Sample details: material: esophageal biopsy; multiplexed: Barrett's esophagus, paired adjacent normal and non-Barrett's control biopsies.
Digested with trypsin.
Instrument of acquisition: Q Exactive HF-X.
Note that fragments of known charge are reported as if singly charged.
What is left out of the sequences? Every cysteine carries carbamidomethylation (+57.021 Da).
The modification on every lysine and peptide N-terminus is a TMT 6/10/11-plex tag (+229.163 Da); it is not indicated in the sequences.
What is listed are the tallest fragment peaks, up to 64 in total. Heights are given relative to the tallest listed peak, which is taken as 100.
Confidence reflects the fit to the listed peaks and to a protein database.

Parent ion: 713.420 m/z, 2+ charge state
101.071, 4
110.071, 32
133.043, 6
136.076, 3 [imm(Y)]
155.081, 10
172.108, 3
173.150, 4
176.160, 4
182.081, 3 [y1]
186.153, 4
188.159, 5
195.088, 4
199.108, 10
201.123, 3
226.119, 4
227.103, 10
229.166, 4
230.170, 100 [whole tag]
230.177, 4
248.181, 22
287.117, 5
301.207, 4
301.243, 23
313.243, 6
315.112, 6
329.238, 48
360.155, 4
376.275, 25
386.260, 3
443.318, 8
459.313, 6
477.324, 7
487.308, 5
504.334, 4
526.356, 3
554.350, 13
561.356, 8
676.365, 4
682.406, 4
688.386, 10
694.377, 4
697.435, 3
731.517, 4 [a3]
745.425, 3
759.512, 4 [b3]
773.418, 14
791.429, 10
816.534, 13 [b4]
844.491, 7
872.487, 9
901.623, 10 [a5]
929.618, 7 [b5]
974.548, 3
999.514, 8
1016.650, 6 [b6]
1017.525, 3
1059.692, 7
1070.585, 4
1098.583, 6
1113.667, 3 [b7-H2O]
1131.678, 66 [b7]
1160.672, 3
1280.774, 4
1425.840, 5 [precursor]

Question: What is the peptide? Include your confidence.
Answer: KTAGLSDLY (0.98)

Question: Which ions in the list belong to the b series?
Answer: b3, b4, b5, b6 and b7.

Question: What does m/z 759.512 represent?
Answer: Peak at m/z 759.512, assigned b3: the first 3 residues (KTA), charge 1+.

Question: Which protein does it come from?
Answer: Tumor susceptibility gene 101 protein (TSG101, Q99816), residues 382 to 390.